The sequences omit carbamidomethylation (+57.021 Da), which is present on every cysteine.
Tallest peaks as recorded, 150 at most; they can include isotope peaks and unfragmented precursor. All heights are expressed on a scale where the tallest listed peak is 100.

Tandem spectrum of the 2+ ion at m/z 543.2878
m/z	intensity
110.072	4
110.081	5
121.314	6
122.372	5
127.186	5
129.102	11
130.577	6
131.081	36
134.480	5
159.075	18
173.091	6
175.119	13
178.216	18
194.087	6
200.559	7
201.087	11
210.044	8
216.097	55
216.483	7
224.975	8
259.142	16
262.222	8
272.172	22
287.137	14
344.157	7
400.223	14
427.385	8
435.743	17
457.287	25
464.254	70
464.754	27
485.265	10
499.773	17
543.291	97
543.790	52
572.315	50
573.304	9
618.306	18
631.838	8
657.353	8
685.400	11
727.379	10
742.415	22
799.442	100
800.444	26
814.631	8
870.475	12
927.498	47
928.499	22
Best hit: SAGAGGIDGKPR (0.99)
Mods: none | Calculated mass: 1084.5625 Da | Precursor error: -1.4 ppm | Share of listed intensity explained: 79% | Bonds covered: 10 of 11 | Protein match: Mitochondrial 2-oxoglutarate/malate carrier protein (SLC25A11, Q02978) | Taxon: Homo sapiens | Measured neutral mass: 1084.561 Da | Residues the ladder does not order: G9-K10
Fragment assignments: 799.442 y(8), 543.291 p++, 464.254 y(10)++, 216.097 b(3), 543.790 p++ iso1, 572.315 y(5), 927.498 y(10), 131.081 a(2), 464.754 y(10)++ iso1, 800.444 y(8) iso1, 457.287 y(4), 928.499 y(10) iso1, 742.415 y(7), 272.172 y(2), 159.075 b(2), 435.743 y(9)++, 499.773 y(11)++, 259.142 a(4), 400.223 y(8)++, 287.137 b(4), 175.119 y(1), 870.475 y(9), 685.400 y(6), 344.157 b(5)

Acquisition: Taxonomy: Homo sapiens. Conditions of this sample: material: retinal pigment epithelium, organelle-enriched fraction; clinical group: early AMD (Minnesota Grading System stage 2). Digestion: trypsin. Acquired on Orbitrap Fusion Lumos.